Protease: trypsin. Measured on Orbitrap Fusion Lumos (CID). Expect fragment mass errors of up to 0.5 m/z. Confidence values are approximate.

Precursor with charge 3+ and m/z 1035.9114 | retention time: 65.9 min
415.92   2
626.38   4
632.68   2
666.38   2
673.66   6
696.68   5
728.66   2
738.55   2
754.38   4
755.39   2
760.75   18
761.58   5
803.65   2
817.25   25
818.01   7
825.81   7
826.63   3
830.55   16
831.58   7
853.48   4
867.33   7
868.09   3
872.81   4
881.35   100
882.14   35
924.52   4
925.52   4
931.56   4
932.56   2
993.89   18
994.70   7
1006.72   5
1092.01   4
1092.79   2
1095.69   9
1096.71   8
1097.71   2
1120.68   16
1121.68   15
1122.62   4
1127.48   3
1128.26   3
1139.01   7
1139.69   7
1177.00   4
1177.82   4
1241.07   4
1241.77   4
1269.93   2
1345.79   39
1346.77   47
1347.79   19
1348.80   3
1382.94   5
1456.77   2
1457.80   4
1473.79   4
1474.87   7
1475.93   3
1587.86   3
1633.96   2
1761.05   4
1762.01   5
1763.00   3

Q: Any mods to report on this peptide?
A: Yes, the peptide bears a TMT 6/10/11-plex tag on the N-terminus and a TMT 6/10/11-plex tag on K2.

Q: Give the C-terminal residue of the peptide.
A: R = arginine.

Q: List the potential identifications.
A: (tmt)-NK(tmt)EPPAPAQQLQPQPVAVQGPEPAR - 99%

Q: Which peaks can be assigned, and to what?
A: y6 = 626.38; y7 = 754.38; y8 = 853.48; y9 = 924.52; y11 = 1120.68; y13 = 1345.79; y14 = 1473.79; b3 = 830.55; b3++ = 415.92; b6 = 1095.69; b9++ = 696.68; b10++ = 760.75; b11++ = 817.25; b12 = 1761.05; b12++ = 881.35; b14++ = 993.89; b18++ = 1177.00; y7 M+1 = 755.39; b3 M+1 = 831.58